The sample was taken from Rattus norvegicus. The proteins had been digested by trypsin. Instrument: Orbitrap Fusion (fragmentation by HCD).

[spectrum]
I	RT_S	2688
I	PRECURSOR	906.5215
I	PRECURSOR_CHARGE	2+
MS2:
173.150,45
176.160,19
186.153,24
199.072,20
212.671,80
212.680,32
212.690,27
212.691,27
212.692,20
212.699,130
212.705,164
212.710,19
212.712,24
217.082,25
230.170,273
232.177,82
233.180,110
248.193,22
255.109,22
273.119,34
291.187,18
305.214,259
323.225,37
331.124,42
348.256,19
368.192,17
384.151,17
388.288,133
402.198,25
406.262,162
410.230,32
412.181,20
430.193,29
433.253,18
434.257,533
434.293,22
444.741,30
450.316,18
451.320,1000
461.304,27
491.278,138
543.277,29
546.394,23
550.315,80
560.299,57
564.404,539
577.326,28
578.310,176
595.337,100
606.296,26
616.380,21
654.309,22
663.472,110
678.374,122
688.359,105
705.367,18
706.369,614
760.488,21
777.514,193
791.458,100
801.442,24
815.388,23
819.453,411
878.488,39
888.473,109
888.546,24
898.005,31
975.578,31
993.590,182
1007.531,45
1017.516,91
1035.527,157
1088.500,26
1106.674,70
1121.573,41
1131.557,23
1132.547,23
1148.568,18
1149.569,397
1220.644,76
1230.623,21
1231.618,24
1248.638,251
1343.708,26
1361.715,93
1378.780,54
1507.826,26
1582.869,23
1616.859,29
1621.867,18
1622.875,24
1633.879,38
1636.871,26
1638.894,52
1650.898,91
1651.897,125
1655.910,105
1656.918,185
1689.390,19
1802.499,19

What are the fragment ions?
y1 451.320
b4 706.369
y2 564.404
b1 434.257
b5 819.453
b8 1149.569
tag ion 305.214
b9 1248.638
y4 777.514
y6 993.590
b3 578.310
a1 406.262
b7 1035.527
b2 491.278
a4 678.374
y3 663.472
b6-H2O 888.473
b4-H2O 688.359
a5 791.458
b10 1361.715
b7-H2O 1017.516
a3 550.315
a9 1220.644
y7 1106.674
b3-H2O 560.299
y10 1378.780
a7 1007.531
SEN internal 331.124
a8 1121.573
GSQ internal 273.119
precursor-NH3^2+ 898.005
y6-H2O 975.578
SENV internal 430.193
b10-H2O 1343.708
SE internal 217.082
b9-NH3 1231.618
b5-H2O 801.442
y5-H2O 888.546
y2-H2O 546.394
b8-NH3 1132.547
b8-H2O 1131.557
y1-NH3 434.293
GSQ-H2O internal 255.109
y4-NH3 760.488
b9-H2O 1230.623
SE-H2O internal 199.072

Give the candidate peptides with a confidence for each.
{"[+304.2071]-EGSQLSENVLK[+304.2071]": "almost certain"}

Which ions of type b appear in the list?
b1, b2, b3, b4, b5, b7, b8, b9 and b10.

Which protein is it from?
Nuclear receptor coactivator 7 (Ncoa7, F1LWN1), residues 532 to 542; it is shared, with other genes numbering 1.